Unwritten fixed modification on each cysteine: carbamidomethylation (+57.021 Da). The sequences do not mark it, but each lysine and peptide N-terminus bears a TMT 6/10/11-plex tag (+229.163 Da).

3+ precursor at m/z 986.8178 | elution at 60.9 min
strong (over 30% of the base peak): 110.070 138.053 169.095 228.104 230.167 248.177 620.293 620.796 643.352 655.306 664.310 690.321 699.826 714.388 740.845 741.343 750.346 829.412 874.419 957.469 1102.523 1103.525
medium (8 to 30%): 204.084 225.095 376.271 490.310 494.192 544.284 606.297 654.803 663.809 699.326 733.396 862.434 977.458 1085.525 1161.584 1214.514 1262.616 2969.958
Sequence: QVCQELDHSATVVTIADENENK
ID confidence: 99%
Modifications: only the fixed ones | Molecular formula: C118[13C]8H206N32[15N]2O45S | Error: -16.6 ppm | Share of listed intensity explained: 57% | Cleavages seen: 12 of 21 | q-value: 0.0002 | Protein: Lymphocyte antigen 75 (Ly75, Q60767) | Precursor neutral mass: 2957.432 Da | Stretches of unproven order: Q1-E5, L6-D7, T11-V13, I15-A16, N19-E20
Matched peaks:
741.343 b11-17(2+)
230.167 cleaved tag
1103.525 b7 iso1
1102.523 b7
110.070 Imm-H
740.845 b11-18(2+)
620.796 b8(2+) iso1
620.293 b8(2+)
874.419 b5
690.321 b10-18(2+)
655.306 b9-17(2+)
862.434 y5
699.326 b10(2+)
977.458 y6
1262.616 y9
654.803 b9-18(2+)
490.310 y2
376.271 y1
1161.584 y8
225.095 internal HS
663.809 b9(2+)
733.396 y4

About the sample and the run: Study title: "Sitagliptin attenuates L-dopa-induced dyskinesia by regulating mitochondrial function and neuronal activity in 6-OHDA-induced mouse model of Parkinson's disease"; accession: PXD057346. Species sampled: Mus musculus. Sample conditions: run type: fraction series; material: striatum; mixed conditions: vehicle + L-dopa and sitagliptin + L-dopa; fraction: fraction 03. Digest: trypsin. Run on Orbitrap Exploris 240, fragmented with HCD.